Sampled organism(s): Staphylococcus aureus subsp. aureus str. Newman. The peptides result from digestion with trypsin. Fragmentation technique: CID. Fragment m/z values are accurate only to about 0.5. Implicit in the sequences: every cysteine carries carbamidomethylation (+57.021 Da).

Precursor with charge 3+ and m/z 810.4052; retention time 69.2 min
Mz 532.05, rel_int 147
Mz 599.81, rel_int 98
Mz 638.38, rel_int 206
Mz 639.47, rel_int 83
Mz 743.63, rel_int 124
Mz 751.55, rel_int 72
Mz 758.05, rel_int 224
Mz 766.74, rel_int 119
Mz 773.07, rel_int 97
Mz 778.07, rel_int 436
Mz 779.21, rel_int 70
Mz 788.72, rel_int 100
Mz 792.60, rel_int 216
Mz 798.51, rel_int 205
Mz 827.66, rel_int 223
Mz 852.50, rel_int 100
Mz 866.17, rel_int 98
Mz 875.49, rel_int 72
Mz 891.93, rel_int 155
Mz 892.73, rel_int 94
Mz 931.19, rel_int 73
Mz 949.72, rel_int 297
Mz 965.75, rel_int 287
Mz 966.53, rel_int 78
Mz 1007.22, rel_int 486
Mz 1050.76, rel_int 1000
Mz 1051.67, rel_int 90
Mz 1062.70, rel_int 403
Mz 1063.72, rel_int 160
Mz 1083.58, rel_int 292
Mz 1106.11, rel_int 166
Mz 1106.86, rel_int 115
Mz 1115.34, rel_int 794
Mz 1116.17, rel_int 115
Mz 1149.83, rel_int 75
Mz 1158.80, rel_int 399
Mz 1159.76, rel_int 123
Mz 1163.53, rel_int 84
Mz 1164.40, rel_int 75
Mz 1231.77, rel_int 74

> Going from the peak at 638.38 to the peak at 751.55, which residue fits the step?
Difference 113.17, in line with leucine or isoleucine (L/I) (residue mass 113.08).

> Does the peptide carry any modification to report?
Yes, this peptide carries a heavy SILAC label on K12 and a heavy SILAC label on K21.

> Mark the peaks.
532.05 y9(2+) or b5, 599.81 y10(2+), 638.38 y5, 639.47 y5 isotope, 751.55 y6, 773.07 y20(3+), 778.07 y13(2+), 827.66 y14(2+), 852.50 y7, 875.49 b8, 891.93 y15(2+), 949.72 y16(2+), 965.75 y8, 1007.22 y17(2+), 1050.76 y18(2+), 1062.70 y9, 1063.72 y9 isotope, 1106.11 y19-18(2+), 1115.34 y19(2+), 1149.83 y20-18(2+), 1158.80 y20(2+), 1231.77 b11

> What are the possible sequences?
LSESDDEVNNQK[Label:13C(6)15N(2)]PLTLPEEQK[Label:13C(6)15N(2)], probability 0.99

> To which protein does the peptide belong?
Serine protease HtrA-like (SAV1023, Q99V70), residues 223 to 243.